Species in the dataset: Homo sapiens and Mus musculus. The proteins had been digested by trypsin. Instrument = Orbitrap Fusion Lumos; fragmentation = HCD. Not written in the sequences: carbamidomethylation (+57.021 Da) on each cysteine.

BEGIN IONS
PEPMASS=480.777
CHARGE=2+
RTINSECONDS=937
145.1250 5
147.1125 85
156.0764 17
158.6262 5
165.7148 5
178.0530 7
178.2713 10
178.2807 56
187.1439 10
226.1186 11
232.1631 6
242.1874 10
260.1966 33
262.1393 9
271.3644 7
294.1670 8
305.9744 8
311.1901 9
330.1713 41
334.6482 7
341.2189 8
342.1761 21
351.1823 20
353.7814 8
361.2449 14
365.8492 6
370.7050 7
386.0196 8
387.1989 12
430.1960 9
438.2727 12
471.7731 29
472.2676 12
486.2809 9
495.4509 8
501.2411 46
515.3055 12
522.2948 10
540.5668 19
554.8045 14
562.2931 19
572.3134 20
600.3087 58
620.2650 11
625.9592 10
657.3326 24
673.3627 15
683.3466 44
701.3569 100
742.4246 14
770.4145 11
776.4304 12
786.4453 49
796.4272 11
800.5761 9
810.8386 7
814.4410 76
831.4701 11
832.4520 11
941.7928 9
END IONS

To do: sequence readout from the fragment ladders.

The precursor m/z of 480.777 at charge 2+ translates to a neutral mass of 959.539 Da.

y series, reading in from the C-terminus, initial value water plus a proton (19.018):
y1 147.1125: +128.0947 = K
y2 260.1966: +113.0841 = L/I
y3 361.2449: +101.0483 = T
End of the y ladder to MH+: 599.30 = a gap of unknown composition

b ions, from the N-terminus, starting at a proton (1.007):
b? 387.1989: +386.1916 = a gap of unknown composition
b? 501.2411: +114.0422 = N
b? 600.3087: +99.0676 = V
b? 701.3569: +101.0482 = T
b? 814.4410: +113.0841 = L/I
Remaining mass between the last b ion and MH+ - H2O: 128.10 = K

Result: <386.1916>NVTLK, incomplete where a mass is shown. Each L may be isoleucine.

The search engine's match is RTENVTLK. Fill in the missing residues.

- RTE: calculated 386.191, observed 386.1916
Whole peptide: calculated 959.540 Da, measured 959.539.

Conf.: probable, 95%
What each peak is:
147.1125 → y1
260.1966 → y2
361.2449 → y3
387.1989 → b3
501.2411 → b4
600.3087 → b5
701.3569 → b6
351.1823 → b6 2+
814.4410 → b7
242.1874 → y2-H2O
683.3466 → b6-H2O
342.1761 → b6-H2O 2+
796.4272 → b7-H2O
572.3134 → a5
673.3627 → a6
786.4453 → a7
471.7731 → parent-H2O 2+
472.2676 → parent-NH3 2+